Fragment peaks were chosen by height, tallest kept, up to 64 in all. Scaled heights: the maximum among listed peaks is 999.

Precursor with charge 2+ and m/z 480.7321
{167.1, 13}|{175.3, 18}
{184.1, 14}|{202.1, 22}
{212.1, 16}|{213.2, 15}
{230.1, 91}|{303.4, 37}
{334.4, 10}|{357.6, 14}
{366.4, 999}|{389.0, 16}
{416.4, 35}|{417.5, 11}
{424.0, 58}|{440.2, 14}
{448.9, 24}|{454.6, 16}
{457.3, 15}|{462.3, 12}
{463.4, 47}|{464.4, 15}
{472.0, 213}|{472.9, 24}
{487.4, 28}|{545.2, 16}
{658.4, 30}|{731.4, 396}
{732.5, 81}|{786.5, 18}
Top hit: NDPM[+15.9949]ALQR - confident
Modified residues: oxidation on M4 | Calculated mass: 959.4495 Da | Precursor error: +0.2 ppm | Cleavages seen: 5 of 7 | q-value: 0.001
Annotated peaks: 202.1: a2+, 230.1: b2+, 303.4: y2+, 366.4: y6++, 416.4: y3+, 417.5: y3+ 13C, 424.0: y7++, 472.0: precursor-H2O++, 487.4: y4+, 658.4: b6+, 731.4: y6+, 732.5: y6+ 13C

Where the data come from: The study's record names Bathymodiolus thermophilus and Bathymodiolus azoricus. The sample: material: gill tissue. Protein cleavage by trypsin. Fragment m/z values are accurate only to about 0.5.